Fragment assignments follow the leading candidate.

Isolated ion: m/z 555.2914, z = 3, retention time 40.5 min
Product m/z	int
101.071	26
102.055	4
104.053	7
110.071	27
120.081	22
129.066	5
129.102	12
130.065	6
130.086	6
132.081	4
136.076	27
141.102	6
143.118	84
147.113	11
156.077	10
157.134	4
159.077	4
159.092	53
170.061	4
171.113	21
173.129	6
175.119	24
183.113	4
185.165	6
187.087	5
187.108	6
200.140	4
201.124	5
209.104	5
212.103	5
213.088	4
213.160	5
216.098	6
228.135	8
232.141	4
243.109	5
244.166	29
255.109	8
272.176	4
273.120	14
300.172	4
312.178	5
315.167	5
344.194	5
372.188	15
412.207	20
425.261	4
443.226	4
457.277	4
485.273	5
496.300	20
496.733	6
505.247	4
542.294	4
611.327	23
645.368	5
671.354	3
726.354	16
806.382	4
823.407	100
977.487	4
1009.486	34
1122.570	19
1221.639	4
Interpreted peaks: imm Q 101.07, imm H 110.07, a2 143.12, imm W 159.09, b2 171.11, y1 175.12, internal VL-CO 185.17, a3 200.14, internal PD 213.09, internal VL 213.16, internal SQ 216.10, b3 228.14, internal GSQ-H2O 255.11, internal LW-CO 272.18, internal GSQ 273.12, internal LW 300.17, y2 312.18, b4 315.17, internal VGSQ 372.19, y7 2+ 412.21, y3 425.26, b5 443.23, y4 496.30, y8-NH3 2+ 496.73, y8 2+ 505.25, b6 542.29, y5 611.33, y6 726.35, y7-NH3 806.38, y7 823.41, y8 1009.49, y9 1122.57, y10 1221.64
Candidates:
  AVGSQVLWPDDALHR - very strong, 99%
PTMs: none; Molecular formula: C74H114N22O22; Monoisotopic mass: 1662.8478 Da; Mass error: +2.7 ppm; Precursor neutral mass: 1662.852 Da; Termini: one end was not made by the enzyme; Residues whose order the peaks leave open: A1-V2

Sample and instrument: Enzyme: trypsin. Precursors were fragmented using HCD.